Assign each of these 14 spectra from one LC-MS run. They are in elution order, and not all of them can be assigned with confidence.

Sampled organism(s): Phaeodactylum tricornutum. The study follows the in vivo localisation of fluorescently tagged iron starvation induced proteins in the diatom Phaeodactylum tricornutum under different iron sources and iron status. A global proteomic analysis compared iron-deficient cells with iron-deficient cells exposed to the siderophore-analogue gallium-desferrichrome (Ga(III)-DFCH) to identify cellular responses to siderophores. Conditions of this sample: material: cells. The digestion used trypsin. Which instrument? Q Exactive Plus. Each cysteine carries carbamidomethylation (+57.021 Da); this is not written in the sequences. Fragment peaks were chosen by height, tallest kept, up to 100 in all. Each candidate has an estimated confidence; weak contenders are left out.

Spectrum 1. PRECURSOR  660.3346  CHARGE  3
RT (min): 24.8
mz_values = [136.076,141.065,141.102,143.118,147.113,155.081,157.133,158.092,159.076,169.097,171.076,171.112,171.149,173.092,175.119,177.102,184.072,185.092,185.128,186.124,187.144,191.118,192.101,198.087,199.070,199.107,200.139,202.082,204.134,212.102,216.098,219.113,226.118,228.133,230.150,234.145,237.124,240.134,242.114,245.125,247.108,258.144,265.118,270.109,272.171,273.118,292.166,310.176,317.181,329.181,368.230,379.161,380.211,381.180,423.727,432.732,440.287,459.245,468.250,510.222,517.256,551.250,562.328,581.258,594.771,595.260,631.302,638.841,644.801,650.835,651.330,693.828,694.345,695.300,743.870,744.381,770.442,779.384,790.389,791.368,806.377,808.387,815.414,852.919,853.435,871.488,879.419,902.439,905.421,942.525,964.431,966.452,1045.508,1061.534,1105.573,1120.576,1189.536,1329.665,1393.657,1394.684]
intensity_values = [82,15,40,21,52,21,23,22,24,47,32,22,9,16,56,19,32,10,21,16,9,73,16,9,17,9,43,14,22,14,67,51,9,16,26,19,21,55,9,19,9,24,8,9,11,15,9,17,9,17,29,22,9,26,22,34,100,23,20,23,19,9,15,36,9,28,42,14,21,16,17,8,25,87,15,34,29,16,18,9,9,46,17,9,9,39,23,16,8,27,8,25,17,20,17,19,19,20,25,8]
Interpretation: unknown
Several fragments fit a peptide of similar m/z: TNYATGSSVPPVK (2+, m/z 660.84): 147.113 [y(1)] | 216.098 [b(2)] | 379.161 [b(3)] | 440.287 [y(4)] | 695.300 [b(7)] | 770.442 [y(8)] | 871.488 [y(9)] | 942.525 [y(10)]

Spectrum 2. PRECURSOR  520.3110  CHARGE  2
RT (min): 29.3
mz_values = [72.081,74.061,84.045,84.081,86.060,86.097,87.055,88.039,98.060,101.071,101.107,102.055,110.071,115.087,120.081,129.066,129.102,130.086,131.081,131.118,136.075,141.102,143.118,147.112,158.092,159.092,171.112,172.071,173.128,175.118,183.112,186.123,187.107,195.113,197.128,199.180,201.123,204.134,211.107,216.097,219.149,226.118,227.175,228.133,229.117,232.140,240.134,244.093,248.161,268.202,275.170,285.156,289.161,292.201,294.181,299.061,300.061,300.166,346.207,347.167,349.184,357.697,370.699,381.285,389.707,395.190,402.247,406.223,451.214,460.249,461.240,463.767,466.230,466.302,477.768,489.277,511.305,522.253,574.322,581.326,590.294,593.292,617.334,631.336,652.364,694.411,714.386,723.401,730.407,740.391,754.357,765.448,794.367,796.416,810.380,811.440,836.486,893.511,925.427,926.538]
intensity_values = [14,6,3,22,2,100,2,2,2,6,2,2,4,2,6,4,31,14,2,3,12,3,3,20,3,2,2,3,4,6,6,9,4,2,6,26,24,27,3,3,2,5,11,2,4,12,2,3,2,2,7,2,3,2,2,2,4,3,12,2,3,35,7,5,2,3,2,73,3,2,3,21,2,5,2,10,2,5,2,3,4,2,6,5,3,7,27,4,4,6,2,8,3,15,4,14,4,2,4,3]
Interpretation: QPRRNLQK
Estimated confidence: less likely, 35%
Other contenders: none in contention
Peak annotations: 86.097 [immonium L/I] | 129.102 [y(1)-H2O] | 84.081 [immonium K-NH3] | 147.112 [y(1)] | 130.086 [y(1)-NH3] | 765.448 [b(6)] | 275.170 [y(2)] | 101.071 [a(1)] | 226.118 [b(2)] | 652.364 [b(5)] | 84.045 [immonium Q-NH3] | 87.055 [immonium N] | 101.107 [immonium K] | 511.305 [p-H2O 2+] | 893.511 [b(7)]

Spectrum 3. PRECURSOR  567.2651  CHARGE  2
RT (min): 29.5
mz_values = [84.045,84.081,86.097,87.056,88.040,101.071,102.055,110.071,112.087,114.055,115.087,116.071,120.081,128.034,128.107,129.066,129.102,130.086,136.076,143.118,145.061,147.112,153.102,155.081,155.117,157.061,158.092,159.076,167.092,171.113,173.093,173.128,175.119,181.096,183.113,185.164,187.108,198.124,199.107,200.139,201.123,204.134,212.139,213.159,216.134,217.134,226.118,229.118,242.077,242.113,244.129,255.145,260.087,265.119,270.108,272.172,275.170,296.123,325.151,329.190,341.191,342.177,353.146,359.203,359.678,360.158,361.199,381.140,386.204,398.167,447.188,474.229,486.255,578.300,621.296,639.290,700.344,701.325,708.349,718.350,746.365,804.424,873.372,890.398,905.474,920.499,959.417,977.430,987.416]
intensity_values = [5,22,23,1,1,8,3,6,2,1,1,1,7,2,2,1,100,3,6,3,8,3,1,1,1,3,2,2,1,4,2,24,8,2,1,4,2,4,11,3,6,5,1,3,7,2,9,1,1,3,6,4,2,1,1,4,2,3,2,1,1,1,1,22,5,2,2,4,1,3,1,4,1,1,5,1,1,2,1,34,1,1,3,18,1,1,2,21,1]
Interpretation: none found

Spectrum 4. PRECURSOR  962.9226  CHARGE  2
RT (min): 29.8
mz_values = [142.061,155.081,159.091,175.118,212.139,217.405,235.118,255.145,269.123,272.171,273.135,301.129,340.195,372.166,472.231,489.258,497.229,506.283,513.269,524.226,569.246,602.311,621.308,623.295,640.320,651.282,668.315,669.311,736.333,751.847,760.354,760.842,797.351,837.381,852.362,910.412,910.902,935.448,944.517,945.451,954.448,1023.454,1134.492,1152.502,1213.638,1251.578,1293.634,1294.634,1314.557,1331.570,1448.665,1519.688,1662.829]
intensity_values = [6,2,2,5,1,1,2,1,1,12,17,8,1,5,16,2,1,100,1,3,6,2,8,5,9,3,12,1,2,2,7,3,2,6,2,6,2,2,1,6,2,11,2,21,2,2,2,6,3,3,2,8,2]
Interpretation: unknown

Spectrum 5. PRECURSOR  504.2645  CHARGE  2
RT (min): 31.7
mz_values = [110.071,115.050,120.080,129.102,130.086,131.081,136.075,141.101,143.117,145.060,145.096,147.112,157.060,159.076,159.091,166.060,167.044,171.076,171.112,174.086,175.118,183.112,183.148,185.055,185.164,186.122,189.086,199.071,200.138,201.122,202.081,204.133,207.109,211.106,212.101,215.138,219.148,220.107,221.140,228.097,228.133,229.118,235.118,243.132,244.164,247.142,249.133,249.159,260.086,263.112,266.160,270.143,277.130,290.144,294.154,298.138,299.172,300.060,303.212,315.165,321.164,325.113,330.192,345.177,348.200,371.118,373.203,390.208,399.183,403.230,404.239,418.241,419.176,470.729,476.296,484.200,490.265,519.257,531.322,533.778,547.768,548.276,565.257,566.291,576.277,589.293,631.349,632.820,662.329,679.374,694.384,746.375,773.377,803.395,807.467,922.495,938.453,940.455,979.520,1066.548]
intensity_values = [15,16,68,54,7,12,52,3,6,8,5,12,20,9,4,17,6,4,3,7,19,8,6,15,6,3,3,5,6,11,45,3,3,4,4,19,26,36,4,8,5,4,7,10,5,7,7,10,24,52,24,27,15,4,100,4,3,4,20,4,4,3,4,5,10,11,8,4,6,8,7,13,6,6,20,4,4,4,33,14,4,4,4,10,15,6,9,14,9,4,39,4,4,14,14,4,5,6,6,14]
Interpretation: unknown

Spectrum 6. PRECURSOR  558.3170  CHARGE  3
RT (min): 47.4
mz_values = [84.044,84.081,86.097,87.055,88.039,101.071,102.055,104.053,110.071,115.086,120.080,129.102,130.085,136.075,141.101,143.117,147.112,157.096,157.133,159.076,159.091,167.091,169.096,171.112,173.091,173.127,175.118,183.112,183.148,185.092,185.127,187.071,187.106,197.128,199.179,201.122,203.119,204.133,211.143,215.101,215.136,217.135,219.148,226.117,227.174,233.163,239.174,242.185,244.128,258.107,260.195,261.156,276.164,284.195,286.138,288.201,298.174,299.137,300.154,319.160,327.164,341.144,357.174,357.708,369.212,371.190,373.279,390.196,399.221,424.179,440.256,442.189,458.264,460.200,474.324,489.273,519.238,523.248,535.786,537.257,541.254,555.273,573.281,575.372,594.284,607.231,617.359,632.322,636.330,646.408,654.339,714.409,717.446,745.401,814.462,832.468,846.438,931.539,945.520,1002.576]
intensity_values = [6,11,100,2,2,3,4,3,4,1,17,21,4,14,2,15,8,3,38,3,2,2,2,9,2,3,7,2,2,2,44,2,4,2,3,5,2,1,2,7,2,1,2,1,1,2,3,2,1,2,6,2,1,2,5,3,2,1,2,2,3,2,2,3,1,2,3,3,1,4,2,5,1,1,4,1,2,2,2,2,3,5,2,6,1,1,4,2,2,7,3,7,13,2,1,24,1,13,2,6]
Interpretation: unknown
Several fragments fit a peptide of similar m/z: LAVDAATTILK (2+, m/z 558.34): 147.112 [y(1)] | 185.127 [b(2)] | 260.195 [y(2)] | 284.195 [b(3)] | 373.279 [y(3)] | 399.221 [b(4)] | 575.372 [y(5)] | 717.446 [y(7)] | 931.539 [y(9)]

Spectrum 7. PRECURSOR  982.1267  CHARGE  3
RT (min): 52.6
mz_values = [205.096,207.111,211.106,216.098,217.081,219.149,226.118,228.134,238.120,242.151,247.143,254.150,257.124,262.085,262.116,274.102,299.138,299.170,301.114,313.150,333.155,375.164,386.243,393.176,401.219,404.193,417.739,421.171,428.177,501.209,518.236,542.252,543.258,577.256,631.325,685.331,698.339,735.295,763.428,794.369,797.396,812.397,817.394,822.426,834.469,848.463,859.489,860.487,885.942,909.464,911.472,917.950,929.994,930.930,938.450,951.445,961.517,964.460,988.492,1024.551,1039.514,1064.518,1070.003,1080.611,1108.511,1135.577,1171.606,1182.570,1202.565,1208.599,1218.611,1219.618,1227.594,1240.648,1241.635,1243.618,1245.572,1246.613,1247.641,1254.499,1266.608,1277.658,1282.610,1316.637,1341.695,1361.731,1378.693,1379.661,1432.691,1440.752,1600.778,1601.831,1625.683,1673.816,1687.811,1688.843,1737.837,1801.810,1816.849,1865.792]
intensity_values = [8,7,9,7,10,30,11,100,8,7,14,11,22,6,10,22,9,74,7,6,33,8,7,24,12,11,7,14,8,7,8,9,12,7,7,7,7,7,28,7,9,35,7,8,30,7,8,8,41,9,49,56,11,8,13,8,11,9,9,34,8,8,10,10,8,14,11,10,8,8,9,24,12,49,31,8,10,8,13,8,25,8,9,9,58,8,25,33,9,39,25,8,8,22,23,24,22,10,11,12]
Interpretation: unknown

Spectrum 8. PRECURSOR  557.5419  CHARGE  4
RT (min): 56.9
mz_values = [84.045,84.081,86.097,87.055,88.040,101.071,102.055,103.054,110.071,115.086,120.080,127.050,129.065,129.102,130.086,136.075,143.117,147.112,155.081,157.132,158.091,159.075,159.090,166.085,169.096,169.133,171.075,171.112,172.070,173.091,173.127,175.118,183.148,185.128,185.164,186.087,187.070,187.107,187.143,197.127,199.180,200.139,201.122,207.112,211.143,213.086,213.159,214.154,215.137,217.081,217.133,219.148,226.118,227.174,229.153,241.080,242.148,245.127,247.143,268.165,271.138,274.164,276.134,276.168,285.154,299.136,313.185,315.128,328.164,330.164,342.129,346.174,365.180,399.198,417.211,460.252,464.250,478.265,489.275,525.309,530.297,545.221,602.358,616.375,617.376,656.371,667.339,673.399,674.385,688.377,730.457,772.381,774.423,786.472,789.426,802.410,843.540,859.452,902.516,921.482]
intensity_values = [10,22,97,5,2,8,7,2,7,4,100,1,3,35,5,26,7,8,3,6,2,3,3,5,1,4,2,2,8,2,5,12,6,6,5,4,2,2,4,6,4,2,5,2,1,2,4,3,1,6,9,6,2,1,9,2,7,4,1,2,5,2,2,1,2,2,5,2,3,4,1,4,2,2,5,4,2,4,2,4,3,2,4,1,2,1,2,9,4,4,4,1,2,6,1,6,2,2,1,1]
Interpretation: unidentified

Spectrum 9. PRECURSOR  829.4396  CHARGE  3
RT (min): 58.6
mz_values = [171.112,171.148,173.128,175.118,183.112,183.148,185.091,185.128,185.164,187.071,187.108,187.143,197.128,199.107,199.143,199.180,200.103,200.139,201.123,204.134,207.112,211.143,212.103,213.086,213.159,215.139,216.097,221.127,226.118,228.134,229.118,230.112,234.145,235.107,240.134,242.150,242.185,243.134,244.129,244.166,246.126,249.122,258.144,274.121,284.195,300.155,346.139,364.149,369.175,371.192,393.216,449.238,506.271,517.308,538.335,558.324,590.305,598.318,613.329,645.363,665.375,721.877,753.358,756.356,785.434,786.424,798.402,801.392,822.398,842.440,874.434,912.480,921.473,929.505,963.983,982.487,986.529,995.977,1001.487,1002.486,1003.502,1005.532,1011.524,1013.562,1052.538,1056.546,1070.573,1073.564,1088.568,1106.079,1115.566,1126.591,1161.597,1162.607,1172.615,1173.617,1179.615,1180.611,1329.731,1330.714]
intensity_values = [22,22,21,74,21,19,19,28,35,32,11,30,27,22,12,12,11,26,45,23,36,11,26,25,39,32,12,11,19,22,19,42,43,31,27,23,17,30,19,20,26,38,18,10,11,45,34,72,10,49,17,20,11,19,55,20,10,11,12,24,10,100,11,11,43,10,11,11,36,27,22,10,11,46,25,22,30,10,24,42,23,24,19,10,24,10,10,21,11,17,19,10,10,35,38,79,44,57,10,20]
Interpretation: no peptide assigned

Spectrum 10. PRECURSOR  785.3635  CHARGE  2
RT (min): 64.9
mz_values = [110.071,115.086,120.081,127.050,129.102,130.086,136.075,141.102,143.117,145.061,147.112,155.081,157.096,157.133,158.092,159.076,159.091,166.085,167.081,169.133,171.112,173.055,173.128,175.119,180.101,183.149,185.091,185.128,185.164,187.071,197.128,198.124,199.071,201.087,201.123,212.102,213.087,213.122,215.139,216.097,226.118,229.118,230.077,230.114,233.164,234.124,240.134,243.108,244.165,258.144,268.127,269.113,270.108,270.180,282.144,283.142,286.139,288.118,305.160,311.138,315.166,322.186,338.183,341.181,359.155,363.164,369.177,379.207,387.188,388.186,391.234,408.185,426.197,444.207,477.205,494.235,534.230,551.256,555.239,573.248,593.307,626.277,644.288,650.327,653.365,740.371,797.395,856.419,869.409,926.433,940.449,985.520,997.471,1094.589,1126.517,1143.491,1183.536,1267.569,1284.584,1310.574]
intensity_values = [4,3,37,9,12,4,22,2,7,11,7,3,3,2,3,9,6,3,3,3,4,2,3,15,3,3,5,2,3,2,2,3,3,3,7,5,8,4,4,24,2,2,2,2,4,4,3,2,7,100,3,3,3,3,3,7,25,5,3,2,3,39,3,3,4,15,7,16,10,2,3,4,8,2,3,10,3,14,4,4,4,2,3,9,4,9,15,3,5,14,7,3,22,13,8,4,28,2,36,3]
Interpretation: none found

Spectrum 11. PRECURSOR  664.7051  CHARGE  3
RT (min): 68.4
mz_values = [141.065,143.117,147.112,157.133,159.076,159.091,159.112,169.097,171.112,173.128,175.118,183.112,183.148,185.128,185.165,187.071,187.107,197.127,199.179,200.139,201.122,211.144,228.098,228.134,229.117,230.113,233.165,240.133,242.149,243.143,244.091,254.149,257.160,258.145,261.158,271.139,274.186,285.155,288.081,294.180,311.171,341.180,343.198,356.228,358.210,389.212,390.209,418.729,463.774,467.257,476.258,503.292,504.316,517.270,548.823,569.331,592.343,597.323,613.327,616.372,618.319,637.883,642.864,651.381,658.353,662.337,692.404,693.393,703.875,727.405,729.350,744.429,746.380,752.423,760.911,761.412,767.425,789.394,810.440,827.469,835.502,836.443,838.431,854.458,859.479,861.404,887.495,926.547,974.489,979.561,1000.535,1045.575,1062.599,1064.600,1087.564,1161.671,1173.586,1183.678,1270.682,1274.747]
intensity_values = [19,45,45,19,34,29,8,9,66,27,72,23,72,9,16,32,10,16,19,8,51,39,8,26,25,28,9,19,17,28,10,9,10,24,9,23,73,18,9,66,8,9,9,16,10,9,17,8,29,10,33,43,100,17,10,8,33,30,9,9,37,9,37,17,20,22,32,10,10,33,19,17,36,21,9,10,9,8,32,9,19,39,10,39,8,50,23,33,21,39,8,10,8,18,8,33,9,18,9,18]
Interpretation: no reliable match

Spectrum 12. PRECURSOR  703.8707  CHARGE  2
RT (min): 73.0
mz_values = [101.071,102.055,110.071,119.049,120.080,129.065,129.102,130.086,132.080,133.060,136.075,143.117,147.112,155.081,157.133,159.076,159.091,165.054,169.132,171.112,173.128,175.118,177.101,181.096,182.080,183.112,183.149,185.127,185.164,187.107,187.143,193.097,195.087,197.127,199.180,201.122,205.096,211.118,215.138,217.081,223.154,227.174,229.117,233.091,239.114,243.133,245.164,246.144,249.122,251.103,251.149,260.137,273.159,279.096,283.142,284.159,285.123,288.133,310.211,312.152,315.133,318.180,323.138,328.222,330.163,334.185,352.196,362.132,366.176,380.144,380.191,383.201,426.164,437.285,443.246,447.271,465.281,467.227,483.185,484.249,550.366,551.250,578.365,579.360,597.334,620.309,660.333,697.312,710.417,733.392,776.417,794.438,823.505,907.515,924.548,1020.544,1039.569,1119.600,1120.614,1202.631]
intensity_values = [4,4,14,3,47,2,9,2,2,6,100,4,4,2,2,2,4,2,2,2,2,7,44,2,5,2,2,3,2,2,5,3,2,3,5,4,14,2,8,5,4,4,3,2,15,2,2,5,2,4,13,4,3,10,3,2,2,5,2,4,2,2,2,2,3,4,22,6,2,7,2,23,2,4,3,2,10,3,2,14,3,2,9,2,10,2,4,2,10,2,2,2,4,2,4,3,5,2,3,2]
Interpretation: unidentified

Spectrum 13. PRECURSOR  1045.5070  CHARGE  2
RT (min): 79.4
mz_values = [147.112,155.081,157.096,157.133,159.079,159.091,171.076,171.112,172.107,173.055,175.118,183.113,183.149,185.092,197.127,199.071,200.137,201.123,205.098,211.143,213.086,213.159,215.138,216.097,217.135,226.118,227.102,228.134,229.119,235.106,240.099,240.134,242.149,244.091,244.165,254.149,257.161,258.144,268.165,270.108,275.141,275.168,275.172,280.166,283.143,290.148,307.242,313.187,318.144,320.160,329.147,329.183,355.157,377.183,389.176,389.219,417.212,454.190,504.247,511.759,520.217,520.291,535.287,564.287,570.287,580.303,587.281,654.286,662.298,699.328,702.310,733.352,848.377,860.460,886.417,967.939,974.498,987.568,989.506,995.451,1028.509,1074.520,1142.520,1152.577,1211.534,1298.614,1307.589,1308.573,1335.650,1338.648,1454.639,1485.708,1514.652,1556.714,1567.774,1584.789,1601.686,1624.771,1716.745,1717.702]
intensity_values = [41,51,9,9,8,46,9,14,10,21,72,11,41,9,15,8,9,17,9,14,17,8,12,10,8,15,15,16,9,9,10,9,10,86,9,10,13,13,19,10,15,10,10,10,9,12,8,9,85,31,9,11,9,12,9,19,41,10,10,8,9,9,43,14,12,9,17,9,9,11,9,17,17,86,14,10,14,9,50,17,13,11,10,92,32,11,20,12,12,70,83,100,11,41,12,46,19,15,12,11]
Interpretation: TSPGYVFWYEPFSLSGPR
Estimated confidence: highly likely, 90%
Other contenders: none in contention
Mass error: +2.4 ppm; Protein: Uncharacterized protein (PHATRDRAFT_43563, B7FSN4); Protein positions: 246-263
Peak annotations: 1485.708 [y(12)] | 1152.577 [y(10)] | 860.460 [y(8)] | 318.144 [int. PGY] | 175.118 [y(1)] | 1338.648 [y(11)] | 989.506 [y(9)] | 159.091 [immonium W] | 1584.789 [y(13)] | 417.212 [int. PGYV] | 320.160 [int. GYV] | 587.281 [b(6)-H2O] | 258.144 [a(3)] | 1567.774 [y(13)-NH3] | 171.076 [b(2)-H2O]

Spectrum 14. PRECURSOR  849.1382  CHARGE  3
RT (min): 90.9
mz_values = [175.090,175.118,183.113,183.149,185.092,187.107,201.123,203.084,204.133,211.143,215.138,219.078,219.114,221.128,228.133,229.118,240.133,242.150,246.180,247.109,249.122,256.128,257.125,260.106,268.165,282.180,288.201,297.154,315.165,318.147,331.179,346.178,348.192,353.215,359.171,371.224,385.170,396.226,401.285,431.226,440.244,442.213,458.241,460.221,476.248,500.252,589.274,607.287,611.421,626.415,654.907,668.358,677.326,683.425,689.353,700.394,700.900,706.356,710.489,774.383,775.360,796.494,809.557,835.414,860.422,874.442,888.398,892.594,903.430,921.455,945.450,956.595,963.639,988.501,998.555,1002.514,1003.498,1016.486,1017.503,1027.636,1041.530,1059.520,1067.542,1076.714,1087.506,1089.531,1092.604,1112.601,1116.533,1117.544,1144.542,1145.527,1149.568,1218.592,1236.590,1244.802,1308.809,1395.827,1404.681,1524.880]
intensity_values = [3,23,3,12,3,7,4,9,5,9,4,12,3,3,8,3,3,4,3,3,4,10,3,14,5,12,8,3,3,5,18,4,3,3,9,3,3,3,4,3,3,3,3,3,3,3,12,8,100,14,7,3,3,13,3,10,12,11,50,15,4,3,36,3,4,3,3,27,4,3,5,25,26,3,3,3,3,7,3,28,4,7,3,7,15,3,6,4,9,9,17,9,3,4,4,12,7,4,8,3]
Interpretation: unknown